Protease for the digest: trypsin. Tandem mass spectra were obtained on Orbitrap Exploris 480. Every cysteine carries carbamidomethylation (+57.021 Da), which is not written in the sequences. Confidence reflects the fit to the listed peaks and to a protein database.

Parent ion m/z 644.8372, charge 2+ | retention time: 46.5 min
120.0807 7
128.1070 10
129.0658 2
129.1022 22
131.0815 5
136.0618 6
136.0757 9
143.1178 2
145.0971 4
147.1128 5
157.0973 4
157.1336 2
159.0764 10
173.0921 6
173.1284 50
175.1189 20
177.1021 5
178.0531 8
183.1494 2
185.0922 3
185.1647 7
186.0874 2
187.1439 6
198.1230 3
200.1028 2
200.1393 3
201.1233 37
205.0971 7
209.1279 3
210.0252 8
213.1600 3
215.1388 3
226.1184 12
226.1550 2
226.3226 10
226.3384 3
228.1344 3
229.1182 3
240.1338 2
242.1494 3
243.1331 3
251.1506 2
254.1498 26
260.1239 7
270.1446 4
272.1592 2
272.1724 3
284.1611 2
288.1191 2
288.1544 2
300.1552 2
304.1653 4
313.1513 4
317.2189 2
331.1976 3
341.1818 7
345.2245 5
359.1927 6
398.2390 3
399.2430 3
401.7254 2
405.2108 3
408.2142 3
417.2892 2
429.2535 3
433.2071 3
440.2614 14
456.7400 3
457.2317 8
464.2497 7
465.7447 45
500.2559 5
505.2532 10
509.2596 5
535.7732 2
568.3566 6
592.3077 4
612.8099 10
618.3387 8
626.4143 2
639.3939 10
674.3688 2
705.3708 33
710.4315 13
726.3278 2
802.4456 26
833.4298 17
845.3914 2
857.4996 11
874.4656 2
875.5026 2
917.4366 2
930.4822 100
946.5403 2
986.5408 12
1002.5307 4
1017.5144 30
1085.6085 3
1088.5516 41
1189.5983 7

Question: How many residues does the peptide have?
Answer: Residues: 12.

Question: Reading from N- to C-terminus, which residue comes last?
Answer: It is arginine (R).

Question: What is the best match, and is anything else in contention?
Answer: VTASPQSLCGLR
Probability correct: 0.99
Not ruled out: n/a

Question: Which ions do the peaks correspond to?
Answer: 131.0815 = int. AS-28 | 145.0971 = int. TA-28 | 157.0973 = int. SP-28 | 159.0764 = int. AS | 173.0921 = int. TA | 173.1284 = a2 | 175.1189 = y1 | 185.0922 = int. SP | 198.1230 = int. PQ-28 | 201.1233 = b2 | 226.1184 = int. PQ | 254.1498 = b3-18 | 260.1239 = int. TAS | 272.1592 = b3 | 313.1513 = int. SPQ | 331.1976 = a4 | 341.1818 = b4-18 | 345.2245 = y3 | 359.1927 = b4 | 408.2142 = y7-18(2+) | 456.7400 = y8-18(2+) | 457.2317 = y8-17(2+) | 465.7447 = y8(2+) | 500.2559 = y9-18(2+) | 505.2532 = y4 | 509.2596 = y9(2+) | 535.7732 = y10-18(2+) | 618.3387 = y5 | 705.3708 = y6 | 833.4298 = y7 | 930.4822 = y8 | 1017.5144 = y9 | 1088.5516 = y10 | 1189.5983 = y11
Probable second peptide in the scan: GFVEFAAKPPAR, 2+, precursor 645.35. Ions: 205.0971 = b2 | 304.1653 = b3 | 433.2071 = b4 | 440.2614 = y4 | 568.3566 = y5 | 639.3939 = y6 | 710.4315 = y7 | 857.4996 = y8 | 986.5408 = y9 | 1085.6085 = y10